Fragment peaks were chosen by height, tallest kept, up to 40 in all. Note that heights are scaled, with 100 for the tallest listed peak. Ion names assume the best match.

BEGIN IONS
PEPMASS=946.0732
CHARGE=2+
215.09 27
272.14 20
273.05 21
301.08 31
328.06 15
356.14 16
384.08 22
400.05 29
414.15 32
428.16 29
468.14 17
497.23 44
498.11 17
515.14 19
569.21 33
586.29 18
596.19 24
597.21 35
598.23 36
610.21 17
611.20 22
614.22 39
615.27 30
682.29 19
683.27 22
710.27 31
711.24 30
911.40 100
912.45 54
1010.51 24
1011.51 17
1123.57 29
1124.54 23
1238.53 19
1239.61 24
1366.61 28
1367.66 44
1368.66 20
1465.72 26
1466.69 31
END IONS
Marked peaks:
* 911.40 = y8
* 1010.51 = y9 +V
* 1123.57 = y10 +L
* 1238.53 = y11 +D
* 1366.61 = y12 +Q
* 1465.72 = y13 +V
* 328.06 = y3-NH3
* 497.23 = a5 or y9-H2O^2+
* 912.45 = y8 iso1
* 1011.51 = y9 iso1
* 1124.54 = y10 iso1
First choice: KIALVQDLVPVLEQVAR
How sure: very likely
Competing matches: -
Formula: C86H151N23O24; Precursor error: +0.9 ppm; Intensity explained: 34%; Bond coverage: 6 of 16; Protein match: Chaperonin GroEL 2 (groEL2, Q10WQ4); Order not shown by the fragments: K1-L4, P10-R17

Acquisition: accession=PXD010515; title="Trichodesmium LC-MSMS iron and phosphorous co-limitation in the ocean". The sample derives from Trichodesmium erythraeum IMS101. Sample conditions: strain: IMS101. Proteolytic enzyme: trypsin. The peptides were measured on Orbitrap Fusion. Fragment masses are of low resolution, good to about 0.5 m/z.